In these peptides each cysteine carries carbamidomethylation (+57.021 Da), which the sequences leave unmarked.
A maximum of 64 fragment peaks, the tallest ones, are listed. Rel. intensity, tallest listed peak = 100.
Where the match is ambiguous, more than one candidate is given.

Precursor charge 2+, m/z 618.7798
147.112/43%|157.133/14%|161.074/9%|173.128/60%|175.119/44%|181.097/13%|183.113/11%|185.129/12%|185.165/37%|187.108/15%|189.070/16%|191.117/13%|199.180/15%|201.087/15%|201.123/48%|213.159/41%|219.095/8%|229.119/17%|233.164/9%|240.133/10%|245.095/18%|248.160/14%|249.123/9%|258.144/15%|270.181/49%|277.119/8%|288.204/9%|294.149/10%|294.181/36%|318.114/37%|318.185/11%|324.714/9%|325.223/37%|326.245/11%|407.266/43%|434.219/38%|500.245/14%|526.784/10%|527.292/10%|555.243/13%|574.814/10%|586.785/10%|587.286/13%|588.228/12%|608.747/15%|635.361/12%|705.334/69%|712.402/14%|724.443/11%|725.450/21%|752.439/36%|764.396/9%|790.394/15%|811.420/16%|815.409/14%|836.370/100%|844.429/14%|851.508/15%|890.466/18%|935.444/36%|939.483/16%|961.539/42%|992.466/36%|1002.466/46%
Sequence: M(ox)PGVMGVDVCR
Estimated confidence: very high, 99%
PTMs: oxidation on M1; Monoisotopic mass: 1235.5461 Da; Error: -0.8 ppm; Intensity explained: 26%; Bond coverage: 6 of 10; Precursor neutral mass: 1235.545 Da
Explained peaks: 836.37 y7, 705.33 y6, 175.12 y1, 434.22 y3, 935.44 y8, 992.47 y9, 245.10 b2, 587.29 prec-CH4SO 2+ M+1, 181.10 b2-CH4SO, 586.79 prec-CH4SO 2+

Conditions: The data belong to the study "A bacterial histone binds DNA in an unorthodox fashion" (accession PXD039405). The sample: organism: Bdellovibrio bacteriovorus; material: cells; extract: whole cell extract; method: Q Exactive, HCD, 120 min gradient. Digestion: trypsin. Tandem mass spectra were obtained by HCD.